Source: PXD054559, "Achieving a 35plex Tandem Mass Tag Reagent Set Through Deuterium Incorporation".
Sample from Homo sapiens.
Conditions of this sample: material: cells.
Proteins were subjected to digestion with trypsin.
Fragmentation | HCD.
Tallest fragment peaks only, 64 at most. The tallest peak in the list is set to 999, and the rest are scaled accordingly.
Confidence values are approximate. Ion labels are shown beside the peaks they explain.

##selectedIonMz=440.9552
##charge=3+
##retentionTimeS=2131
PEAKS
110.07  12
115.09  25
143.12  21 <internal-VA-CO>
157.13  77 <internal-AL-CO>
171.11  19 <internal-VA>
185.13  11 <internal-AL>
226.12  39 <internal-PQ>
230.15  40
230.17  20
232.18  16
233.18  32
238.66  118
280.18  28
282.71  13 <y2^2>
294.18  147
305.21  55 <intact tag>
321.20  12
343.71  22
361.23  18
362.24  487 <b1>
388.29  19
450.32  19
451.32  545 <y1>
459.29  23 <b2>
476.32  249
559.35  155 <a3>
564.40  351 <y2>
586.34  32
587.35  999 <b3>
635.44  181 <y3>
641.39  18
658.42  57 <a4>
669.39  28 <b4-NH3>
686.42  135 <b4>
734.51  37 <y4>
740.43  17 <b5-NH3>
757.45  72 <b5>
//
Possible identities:
  (tmtpro)-GPQVALK(tmtpro), probability 0.99
Mods: a TMTpro tag on the N-terminus and a TMTpro tag on K7; Calculated mass: 1319.8422 Da; Matched intensity: 80%; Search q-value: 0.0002; Protein: Neuroblast differentiation-associated protein AHNAK (AHNAK, Q09666); Residues: 531-537; Taxon: Homo sapiens; Precursor neutral mass: 1319.844 Da